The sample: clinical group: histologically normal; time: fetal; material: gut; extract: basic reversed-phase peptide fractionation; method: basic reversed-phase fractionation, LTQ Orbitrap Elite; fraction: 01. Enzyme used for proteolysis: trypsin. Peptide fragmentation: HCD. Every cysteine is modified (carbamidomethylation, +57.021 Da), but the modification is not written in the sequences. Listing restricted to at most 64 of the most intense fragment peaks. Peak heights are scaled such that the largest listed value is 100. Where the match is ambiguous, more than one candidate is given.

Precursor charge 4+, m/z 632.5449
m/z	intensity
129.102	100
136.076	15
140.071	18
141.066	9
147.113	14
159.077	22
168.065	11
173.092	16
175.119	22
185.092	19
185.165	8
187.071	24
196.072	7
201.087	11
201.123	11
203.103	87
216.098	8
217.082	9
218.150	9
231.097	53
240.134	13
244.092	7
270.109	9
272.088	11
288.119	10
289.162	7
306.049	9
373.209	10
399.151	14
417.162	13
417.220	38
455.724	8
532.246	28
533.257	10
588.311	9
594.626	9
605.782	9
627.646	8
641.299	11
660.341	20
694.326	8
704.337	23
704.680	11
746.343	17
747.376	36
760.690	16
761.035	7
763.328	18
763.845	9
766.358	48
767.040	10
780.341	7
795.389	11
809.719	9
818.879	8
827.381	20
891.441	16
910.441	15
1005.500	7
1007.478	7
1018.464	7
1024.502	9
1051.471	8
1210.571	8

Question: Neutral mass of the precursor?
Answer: 2526.150 Da, calculated as (m/z − 1.00728) × 4.

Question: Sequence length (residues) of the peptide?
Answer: Residue count: 23.

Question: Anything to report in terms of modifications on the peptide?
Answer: No modification to report.

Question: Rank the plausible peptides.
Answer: TEGETEVKKDEAGENYSKDQGGR [secure]

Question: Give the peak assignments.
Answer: 136.08 [Imm-Y]; 159.08 [internal EG-28]; 173.09 [internal EA-28]; 175.12 [y_1]; 187.07 [internal EG]; 201.09 [internal EA]; 203.10 [a_2]; 216.10 [internal EN-28]; 231.10 [b_2]; 244.09 [internal EN]; 270.11 [b_3-18]; 288.12 [b_3]; 289.16 [y_3]; 399.15 [b_4-18]; 417.16 [b_4]; 417.22 [y_4]; 455.72 [y_8^2+]; 532.25 [y_5]; 594.63 [y_16^3+]; 605.78 [y_11^2+]; 627.65 [y_17^3+]; 641.30 [y_12^2+]; 660.34 [y_6]; 704.34 [y_19^3+]; 747.38 [y_7]; 763.33 [y_14^2+]; 766.36 [y_21^3+]; 827.38 [y_15^2+]; 910.44 [y_8]